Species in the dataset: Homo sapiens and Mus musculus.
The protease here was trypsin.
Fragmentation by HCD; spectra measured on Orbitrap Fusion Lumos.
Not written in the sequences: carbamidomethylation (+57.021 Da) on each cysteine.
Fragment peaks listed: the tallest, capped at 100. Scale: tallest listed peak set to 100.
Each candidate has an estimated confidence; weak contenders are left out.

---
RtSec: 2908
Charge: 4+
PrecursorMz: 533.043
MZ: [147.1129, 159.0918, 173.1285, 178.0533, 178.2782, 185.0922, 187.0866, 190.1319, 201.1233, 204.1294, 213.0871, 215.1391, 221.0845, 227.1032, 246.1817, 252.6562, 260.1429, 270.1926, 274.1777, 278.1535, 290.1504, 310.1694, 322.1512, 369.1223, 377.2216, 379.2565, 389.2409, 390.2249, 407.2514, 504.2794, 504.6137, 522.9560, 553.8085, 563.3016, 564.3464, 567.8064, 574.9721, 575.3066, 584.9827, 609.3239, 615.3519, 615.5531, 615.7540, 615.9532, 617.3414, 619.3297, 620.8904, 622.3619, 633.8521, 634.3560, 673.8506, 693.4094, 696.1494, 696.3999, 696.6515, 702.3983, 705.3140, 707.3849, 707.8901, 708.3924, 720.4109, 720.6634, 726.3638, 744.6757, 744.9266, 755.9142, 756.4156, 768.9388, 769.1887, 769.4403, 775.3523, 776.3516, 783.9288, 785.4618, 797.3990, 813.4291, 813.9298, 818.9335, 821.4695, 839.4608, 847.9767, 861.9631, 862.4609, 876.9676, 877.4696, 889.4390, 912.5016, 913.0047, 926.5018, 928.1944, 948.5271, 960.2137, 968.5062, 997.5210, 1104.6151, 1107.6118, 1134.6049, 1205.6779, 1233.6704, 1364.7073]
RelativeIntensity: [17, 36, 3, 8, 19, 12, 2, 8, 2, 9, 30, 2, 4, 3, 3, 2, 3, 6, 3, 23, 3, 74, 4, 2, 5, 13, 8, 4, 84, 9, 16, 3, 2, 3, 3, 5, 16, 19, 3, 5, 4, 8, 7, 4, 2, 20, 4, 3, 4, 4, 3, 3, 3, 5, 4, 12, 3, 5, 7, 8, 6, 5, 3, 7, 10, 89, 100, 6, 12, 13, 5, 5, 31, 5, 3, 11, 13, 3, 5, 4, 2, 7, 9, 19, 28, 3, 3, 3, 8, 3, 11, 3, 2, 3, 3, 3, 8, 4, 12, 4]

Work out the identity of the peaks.
147.11 (y1), 278.15 (y2), 377.22 (y3), 563.30 (y4), 726.36 (y5), 797.40 (y6), 997.52 (y8), 633.85 (y10^2), 707.38 (y11^2), 755.91 (y12^2), 504.28 (y12^3), 813.43 (y13^2), 861.96 (y14^2), 574.97 (y14^3), 270.19 (b2), 407.25 (b3), 204.13 (b3^2), 252.66 (b4^2), 619.33 (b5), 310.17 (b5^2), 702.40 (b12^2), 783.93 (b13^2), 522.96 (b13^3), 876.97 (b14^2), 584.98 (b14^3), 926.50 (b15^2), 260.14 (y2-18), 389.24 (b3-18), 390.22 (b3-17), 379.26 (a3), 173.13 (internal SL-28), 185.09 (internal PD-28), 201.12 (internal SL), 213.09 (internal PD), 159.09 (immonium W), 504.61 (y12^3+i), 575.31 (y14^3+i), 634.36 (y10^2+i), 707.89 (y11^2+i), 708.39 (y11^2+2i), 756.42 (y12^2+i), 813.93 (y13^2+i), 862.46 (y14^2+i), 877.47 (b14^2+i)

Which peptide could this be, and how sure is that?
{"RLHPDPFLRSLAYWVMK": "near certain"}

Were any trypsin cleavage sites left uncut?
Missed cleavage count: 2; located after R1 and R9.

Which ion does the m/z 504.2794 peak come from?
mz=504.2794; ion=y12^3; description=the last 12 residues (PFLRSLAYWVMK), charge 3+

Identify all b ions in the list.
b2, b3, b4, b5, b12, b13, b14 and b15.